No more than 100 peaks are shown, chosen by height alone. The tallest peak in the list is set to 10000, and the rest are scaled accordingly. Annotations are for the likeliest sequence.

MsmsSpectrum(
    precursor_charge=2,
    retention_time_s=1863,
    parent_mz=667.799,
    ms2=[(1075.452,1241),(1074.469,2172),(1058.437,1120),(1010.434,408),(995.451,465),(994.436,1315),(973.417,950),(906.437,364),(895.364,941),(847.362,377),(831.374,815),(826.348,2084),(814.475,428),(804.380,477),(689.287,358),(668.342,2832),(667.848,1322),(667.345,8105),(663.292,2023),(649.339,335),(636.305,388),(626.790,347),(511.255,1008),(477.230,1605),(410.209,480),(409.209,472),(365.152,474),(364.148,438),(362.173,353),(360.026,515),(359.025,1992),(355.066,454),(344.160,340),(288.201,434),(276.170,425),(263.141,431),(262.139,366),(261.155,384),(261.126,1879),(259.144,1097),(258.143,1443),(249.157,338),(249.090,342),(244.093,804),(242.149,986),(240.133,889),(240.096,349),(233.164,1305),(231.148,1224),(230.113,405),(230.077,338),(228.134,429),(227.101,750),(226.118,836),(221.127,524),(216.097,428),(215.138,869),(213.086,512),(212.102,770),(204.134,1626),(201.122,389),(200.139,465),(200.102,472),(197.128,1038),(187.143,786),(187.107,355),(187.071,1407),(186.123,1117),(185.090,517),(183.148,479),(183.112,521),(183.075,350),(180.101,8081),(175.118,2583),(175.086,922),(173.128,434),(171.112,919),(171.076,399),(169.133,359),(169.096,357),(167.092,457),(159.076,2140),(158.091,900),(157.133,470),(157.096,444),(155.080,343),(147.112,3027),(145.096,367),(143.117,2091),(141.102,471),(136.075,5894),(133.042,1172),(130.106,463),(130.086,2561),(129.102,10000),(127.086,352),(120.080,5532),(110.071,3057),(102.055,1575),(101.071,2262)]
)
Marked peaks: 147.112 = y1 +K, 204.134 = y2 +G, 477.230 = y5 +GSE, 663.292 = y7 +GE, 826.348 = y8 +Y, 973.417 = y9 +F, 1074.469 = y10 +T, 261.126 = b2 +LM[+15.9949], 362.173 = b3 +T, 129.102 = y1-H2O, 130.086 = y1-NH3, 186.123 = y2-H2O, 187.107 = y2-NH3, 197.128 = b2-CH4SO, 344.160 = b3-H2O, 244.093 = internal GEG, 102.055 = imm. E, 120.080 = imm. F, 136.075 = imm. Y, 130.106 = y1-H2O isotope
Potential peptides: {"LM[+15.9949]TFYGEGSEGK": "very high"}
Modifications: oxidation on M2
Chemical formula: C58H87N13O21S
Share of listed intensity explained: 37%
Bond coverage: 7 of 11
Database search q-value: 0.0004
From protein: Uncharacterized protein (PHATRDRAFT_49377, B7GAE3)
Protein positions: 75-86
Protein's organism: Phaeodactylum tricornutum
Order taken from the database: L1-M2, G6-E7, G8-E10

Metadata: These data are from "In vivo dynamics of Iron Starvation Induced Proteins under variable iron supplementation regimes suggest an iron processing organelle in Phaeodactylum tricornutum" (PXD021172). The sample was prepared from Phaeodactylum tricornutum. The digesting enzyme was trypsin. Mass spectrometer: Q Exactive Plus.